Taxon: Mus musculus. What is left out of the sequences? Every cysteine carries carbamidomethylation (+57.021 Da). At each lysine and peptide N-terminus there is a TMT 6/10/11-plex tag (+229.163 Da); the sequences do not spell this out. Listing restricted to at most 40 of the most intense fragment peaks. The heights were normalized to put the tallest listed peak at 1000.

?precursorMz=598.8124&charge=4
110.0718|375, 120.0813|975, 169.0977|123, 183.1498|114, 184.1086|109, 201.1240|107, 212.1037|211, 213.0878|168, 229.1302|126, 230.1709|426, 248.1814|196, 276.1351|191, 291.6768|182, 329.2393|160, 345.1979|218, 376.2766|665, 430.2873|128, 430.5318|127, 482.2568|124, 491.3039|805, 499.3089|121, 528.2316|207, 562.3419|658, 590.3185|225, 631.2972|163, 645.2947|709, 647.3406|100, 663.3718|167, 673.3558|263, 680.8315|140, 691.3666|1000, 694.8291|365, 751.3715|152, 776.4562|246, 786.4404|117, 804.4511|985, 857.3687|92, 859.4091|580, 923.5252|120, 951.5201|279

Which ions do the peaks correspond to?
y1+ +K = 376.2766, y2+ +N(deam) = 491.3039, y3+ +A = 562.3419, b1+ +D = 345.1979, b2+ +H = 482.2568, b5+ +MED = 857.3687, b8++ +RFE = 645.2947, b8+++ = 430.5318, b9++ +V = 694.8291, b10++ +L = 751.3715, b12++ +TD = 859.4091, imm H = 110.0718, imm F = 120.0813, whole tag = 230.1709

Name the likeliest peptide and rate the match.
* DHMEDRFEVLTDLAN(deam)K [firm]

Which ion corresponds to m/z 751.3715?
m/z 751.3715 is identified as b10++, representing the first 10 residues (DHMEDRFEVL), charge 2+.

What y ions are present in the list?
y1, y2 and y3.